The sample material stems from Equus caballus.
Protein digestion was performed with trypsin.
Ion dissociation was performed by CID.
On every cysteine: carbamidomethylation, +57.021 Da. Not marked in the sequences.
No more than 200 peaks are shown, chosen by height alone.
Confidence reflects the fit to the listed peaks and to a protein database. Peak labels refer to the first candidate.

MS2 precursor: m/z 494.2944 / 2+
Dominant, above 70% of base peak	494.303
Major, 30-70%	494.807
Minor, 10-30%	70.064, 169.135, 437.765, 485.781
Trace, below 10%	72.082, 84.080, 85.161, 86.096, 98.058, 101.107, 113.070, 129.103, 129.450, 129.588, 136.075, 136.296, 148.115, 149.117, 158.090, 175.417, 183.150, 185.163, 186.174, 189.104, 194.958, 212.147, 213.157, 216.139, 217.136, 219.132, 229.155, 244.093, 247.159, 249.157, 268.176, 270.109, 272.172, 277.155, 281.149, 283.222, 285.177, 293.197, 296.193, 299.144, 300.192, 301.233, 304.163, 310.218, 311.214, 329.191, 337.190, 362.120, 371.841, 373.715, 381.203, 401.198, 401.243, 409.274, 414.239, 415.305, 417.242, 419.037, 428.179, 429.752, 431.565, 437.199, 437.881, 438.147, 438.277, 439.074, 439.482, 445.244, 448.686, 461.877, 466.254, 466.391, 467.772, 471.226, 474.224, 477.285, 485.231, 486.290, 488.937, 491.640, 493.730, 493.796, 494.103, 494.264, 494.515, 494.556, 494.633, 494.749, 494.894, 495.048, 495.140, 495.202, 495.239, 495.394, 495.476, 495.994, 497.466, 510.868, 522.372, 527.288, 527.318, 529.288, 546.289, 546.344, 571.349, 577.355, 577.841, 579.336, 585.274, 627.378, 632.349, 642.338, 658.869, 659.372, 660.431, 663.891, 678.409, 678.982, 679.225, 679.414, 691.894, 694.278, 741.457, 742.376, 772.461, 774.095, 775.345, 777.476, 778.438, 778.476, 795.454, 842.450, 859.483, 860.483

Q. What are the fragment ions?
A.
| m/z | ion |
|---|---|
| 84.080 | immonium K-NH3 |
| 86.096 | immonium L/I |
| 101.107 | a1 |
| 158.090 | y1-NH3 |
| 304.163 | y2 |
| 311.214 | b3-H2O |
| 417.242 | y3 |
| 485.781 | p-NH3^2+ |
| 546.289 | y4 |
| 571.349 | b5 |
| 642.338 | y5-NH3 |
| 659.372 | y5 |
| 772.461 | y6 |
| 795.454 | b7-H2O |
| 842.450 | y7-NH3 |
| 859.483 | y7 |
| 860.483 | y7 M+1 |

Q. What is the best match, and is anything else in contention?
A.
1. KSILELER | 0.99

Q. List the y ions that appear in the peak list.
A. y2, y3, y4, y5, y6 and y7.

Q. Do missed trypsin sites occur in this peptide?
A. Yes, 1: after K1.